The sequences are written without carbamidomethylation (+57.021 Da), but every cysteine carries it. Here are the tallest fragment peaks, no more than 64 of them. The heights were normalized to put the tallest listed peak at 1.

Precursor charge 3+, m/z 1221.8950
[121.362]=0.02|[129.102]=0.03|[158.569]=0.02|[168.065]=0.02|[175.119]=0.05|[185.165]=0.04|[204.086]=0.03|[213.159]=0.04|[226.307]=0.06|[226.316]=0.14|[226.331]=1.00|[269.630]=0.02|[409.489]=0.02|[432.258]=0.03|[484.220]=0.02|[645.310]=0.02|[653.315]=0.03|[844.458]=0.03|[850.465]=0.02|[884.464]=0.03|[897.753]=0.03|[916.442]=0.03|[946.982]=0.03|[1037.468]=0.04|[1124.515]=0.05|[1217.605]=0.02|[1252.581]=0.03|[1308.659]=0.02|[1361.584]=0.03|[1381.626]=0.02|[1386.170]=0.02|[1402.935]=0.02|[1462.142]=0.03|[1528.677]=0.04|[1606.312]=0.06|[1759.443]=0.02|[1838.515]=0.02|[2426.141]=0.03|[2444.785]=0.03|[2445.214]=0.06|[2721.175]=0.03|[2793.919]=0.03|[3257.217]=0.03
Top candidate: VLEDVGKTTPQYMEGMEQVFEQCQQFEEKR [highly likely]
Elemental formula: C157H243N41O54S3
Monoisotopic mass: 3662.6691 Da
Precursor error: -1.6 ppm
Intensity explained: 15%
Backbone bonds with an ion: 9 of 29
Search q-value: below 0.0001
From protein: Protein kinase C and casein kinase substrate in neurons protein 1 (Pacsin1, Q9Z0W5)
Residues: 209-238
Neutral mass: 3662.663 Da
Fragment ions: y1 = 175.119, a2 = 185.165, b2 = 213.159, y3 = 432.258, y8 = 1124.515, y9 = 1252.581, y10 = 1381.626, y23++ = 1462.142, y11 = 1528.677, y21 = 2721.175

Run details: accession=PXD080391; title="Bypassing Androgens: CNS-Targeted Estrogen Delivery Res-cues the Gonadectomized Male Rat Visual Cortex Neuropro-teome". Source species: Rattus norvegicus. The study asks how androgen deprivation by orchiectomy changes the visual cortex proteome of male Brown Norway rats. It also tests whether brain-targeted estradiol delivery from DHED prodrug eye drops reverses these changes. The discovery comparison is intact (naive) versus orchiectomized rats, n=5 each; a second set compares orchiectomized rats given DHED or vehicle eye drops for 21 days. Digested with trypsin. These spectra were measured on Orbitrap Exploris 480.